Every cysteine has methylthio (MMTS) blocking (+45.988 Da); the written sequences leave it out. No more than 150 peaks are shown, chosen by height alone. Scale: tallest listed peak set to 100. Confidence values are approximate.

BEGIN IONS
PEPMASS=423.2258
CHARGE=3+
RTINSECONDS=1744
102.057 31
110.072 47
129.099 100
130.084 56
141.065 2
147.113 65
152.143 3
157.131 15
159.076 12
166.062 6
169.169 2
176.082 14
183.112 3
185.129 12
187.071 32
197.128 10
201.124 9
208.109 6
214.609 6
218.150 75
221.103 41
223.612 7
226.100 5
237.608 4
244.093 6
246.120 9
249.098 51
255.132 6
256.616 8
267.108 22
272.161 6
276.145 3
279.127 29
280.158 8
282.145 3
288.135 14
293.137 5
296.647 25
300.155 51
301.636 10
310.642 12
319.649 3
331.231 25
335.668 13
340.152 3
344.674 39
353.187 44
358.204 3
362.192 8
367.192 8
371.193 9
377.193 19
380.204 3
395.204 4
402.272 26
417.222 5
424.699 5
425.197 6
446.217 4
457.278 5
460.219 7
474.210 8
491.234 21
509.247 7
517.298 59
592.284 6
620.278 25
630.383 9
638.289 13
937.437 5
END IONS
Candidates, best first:
* EHKNEIDALAK [99%]
Modified residues: none
Precursor error: -1.0 ppm
Bond coverage: 9 of 10
Observed mass: 1266.656 Da
Stretches of unproven order: E1-H2
Peak identities:
110.072 → imm(H)
130.084 → y1-NH3+
147.113 → y1+
159.076 → int DA-CO
185.129 → int AL
187.071 → int DA
201.124 → y2-NH3+
218.150 → y2+
244.093 → int NE
246.120 → b4-H2O++
249.098 → b2-H2O+
267.108 → b2+
300.155 → int IDA
310.642 → b5-H2O++
319.649 → b5++
331.231 → y3+
371.193 → int DALA
377.193 → b3-H2O+
380.204 → int HKN
395.204 → b3+
402.272 → y4+
417.222 → prec-H2O+++
460.219 → b8-H2O++
491.234 → b4-H2O+
509.247 → b4+
517.298 → y5+
620.278 → b5-H2O+
630.383 → y6+
638.289 → b5+
937.437 → b8+

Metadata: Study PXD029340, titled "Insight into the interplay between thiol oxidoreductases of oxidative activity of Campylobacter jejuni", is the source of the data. The sample material stems from Campylobacter jejuni subsp. jejuni 81116. Experimental condition: strain: 81116; genome: CP000814; material: cells; extract: periplasmic proteins (osmotic shock, TCA precipitation); medium: BHI with 5% fetal bovine serum; time: 16-18 h; setting: microaerobic, 37 °C. Protein digestion was performed with trypsin. Instrument | Q Exactive.